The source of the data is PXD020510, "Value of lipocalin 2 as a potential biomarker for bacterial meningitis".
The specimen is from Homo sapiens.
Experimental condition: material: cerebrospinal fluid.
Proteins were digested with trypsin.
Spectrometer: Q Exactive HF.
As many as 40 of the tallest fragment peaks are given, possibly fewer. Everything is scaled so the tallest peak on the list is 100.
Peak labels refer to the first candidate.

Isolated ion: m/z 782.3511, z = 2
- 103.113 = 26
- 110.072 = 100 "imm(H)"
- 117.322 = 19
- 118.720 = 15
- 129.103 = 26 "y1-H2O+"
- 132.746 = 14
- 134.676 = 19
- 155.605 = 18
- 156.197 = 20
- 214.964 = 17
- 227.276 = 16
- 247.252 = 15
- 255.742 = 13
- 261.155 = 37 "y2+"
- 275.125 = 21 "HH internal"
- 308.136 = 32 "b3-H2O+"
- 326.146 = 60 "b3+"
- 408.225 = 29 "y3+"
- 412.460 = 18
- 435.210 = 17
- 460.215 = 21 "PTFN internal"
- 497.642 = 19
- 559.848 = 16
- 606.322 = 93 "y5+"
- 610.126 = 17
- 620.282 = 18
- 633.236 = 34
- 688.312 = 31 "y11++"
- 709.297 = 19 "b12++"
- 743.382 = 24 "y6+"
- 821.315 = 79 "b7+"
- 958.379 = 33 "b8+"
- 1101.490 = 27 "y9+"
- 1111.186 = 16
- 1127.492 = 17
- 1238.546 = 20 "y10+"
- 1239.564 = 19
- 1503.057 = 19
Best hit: TSHHDQDHPTFNK (confident)
Modifications: none | Molecular formula: C66H94N22O23 | Calculated monoisotopic mass: 1562.6862 Da | Error: +0.9 ppm | Explained intensity: 62% | Observed mass: 1562.688 Da | Cleavage: one end was not made by the enzyme